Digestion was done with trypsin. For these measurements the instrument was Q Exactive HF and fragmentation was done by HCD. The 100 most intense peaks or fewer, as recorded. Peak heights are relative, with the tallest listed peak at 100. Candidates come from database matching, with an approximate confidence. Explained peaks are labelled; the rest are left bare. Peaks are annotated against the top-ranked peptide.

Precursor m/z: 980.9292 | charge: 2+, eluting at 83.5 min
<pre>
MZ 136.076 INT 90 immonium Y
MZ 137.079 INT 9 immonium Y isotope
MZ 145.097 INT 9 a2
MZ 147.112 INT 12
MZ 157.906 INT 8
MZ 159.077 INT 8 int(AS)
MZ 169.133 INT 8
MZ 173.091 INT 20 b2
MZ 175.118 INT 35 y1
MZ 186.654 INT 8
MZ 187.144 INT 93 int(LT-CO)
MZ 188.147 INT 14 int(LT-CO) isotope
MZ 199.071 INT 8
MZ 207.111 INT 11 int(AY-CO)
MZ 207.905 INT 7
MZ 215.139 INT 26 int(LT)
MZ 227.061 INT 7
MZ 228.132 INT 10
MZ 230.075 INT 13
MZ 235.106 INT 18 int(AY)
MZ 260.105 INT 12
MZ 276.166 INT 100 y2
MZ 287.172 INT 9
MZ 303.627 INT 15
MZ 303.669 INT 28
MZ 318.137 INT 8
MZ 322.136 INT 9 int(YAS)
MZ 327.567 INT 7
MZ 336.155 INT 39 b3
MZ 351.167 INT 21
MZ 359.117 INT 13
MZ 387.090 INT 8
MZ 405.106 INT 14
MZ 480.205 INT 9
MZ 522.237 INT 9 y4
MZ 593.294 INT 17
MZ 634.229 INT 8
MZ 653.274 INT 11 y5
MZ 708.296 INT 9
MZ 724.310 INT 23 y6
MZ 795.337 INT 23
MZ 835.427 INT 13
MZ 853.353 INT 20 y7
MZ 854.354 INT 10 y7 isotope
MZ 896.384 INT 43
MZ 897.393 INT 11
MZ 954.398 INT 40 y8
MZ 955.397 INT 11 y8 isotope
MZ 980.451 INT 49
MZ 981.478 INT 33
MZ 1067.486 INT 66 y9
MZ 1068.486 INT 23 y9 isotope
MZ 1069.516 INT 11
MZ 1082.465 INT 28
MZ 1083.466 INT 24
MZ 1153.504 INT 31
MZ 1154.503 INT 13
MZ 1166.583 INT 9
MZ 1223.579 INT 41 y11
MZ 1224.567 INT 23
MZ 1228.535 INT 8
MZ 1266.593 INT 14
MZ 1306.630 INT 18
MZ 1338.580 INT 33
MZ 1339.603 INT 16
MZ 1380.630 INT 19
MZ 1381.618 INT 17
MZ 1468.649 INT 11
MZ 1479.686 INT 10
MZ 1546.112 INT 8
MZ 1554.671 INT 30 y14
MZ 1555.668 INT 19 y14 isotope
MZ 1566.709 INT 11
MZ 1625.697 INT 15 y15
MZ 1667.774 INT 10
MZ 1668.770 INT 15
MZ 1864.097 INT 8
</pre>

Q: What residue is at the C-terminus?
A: Arginine (R).

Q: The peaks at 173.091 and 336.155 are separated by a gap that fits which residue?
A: That is a gap of 163.064, so it matches tyrosine (Y) (residue mass 163.063).

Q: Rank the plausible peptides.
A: {"TAYASEDGVLTEAMMDTR": "99%"}

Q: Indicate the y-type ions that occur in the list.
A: y1, y2, y4, y5, y6, y7, y8, y9, y11, y14 and y15.

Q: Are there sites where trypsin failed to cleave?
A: No site was missed.

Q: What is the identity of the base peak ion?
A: That's y2 at m/z 276.166, in other words the last 2 residues (TR), charge 1+.

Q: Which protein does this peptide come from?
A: ATPase family AAA domain-containing protein 3A (ATAD3A, Q9NVI7, Homo sapiens), residues 540 to 557.